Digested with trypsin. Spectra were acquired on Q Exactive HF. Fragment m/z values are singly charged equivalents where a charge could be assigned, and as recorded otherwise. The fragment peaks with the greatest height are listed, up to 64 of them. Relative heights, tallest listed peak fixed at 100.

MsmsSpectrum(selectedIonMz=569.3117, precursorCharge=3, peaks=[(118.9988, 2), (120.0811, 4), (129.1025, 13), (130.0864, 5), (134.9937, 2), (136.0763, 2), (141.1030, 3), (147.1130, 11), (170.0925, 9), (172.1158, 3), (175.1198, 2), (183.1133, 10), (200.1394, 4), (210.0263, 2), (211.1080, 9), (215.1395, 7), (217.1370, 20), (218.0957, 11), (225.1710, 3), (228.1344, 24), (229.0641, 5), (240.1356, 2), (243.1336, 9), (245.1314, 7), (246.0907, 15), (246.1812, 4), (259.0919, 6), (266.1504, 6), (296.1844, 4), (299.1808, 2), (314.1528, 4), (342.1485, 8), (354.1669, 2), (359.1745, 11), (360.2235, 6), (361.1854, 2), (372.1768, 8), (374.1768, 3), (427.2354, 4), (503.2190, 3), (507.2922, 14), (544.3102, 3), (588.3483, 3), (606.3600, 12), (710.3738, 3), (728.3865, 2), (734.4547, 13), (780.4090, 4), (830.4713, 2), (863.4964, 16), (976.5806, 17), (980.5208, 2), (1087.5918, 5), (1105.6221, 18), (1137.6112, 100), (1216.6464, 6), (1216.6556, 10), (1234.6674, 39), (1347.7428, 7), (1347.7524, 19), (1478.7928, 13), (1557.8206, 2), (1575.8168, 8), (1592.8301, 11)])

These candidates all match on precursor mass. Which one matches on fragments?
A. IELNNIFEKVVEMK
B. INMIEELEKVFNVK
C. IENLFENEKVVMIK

Answer: B, INMIEELEKVFNVK. Compare the matched b and y ions: 4 for A, 16 for B and 4 for C.

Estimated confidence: firm
Assigned peaks: 147.1130 y1; 246.1812 y2; 360.2235 y3; 507.2922 y4; 606.3600 y5; 734.4547 y6; 863.4964 y7; 976.5806 y8; 1105.6221 y9; 1234.6674 y10; 1347.7524 y11; 1478.7928 y12; 1592.8301 y13; 228.1344 b2; 359.1745 b3; 780.4090 b13++; 129.1025 y1-H2O; 130.0864 y1-NH3; 544.3102 y9-H2O++; 1216.6556 y10-H2O; 1575.8168 y13-NH3; 211.1080 b2-NH3; 342.1485 b3-NH3; 200.1394 a2; 215.1395 int. IE-CO; 217.1370 int. MI-CO; 218.0957 int. NM-CO; 243.1336 int. IE; 245.1314 int. MI; 246.0907 int. NM; 259.0919 int. EE; 354.1669 int. IEE-H2O; 361.1854 int. VFN; 372.1768 int. IEE; 374.1768 int. MIE; 503.2190 int. MIEE; 120.0811 imm(F)